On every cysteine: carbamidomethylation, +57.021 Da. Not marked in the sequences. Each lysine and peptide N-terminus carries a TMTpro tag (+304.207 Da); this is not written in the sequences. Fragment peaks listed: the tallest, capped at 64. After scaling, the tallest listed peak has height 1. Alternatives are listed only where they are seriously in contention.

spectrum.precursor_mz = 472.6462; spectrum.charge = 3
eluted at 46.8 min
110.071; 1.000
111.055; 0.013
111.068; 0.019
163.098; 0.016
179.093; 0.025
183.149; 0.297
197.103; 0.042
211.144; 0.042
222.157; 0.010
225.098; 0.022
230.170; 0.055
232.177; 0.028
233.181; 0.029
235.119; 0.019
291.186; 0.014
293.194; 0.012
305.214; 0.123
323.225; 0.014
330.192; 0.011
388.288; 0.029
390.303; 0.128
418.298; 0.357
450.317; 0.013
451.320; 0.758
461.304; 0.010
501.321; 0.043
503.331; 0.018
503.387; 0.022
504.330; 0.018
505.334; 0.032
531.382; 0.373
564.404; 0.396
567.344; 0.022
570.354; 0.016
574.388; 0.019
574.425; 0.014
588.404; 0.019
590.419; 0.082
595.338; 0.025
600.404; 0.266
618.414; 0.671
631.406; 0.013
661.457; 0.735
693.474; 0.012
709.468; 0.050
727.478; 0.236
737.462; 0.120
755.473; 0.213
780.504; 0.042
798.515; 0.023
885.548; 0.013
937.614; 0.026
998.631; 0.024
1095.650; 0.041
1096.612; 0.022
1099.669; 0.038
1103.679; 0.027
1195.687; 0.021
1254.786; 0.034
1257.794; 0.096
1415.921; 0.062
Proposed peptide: LSIHPLK, 90%
Theoretical neutral mass: 1414.9157 Da | Mass error: +0.7 ppm | Backbone bonds with an ion: 6 of 6
Marked peaks: 110.071 imm. H, 183.149 internal-PL-CO, 211.144 internal-PL, 235.119 internal-HP, 305.214 tag ion, 390.303 a1+, 418.298 b1+, 451.320 y1+, 505.334 b2+, 564.404 y2+, 590.419 a3+, 600.404 b3-H2O+, 618.414 b3+, 661.457 y3+, 727.478 a4+, 737.462 b4-H2O+, 755.473 b4+, 780.504 y4-H2O+, 798.515 y4+, 998.631 y6+, 1415.921 prec+

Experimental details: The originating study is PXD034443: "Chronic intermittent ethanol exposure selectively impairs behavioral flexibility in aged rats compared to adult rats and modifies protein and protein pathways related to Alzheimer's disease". This one is from Rattus norvegicus. Sample details: material: hippocampus; time: aged (70 weeks old at start); tmt mix: ethanol gavage and water gavage rats; fraction: 20. Digestion enzyme: trypsin. Note that the instrument was Q Exactive HF.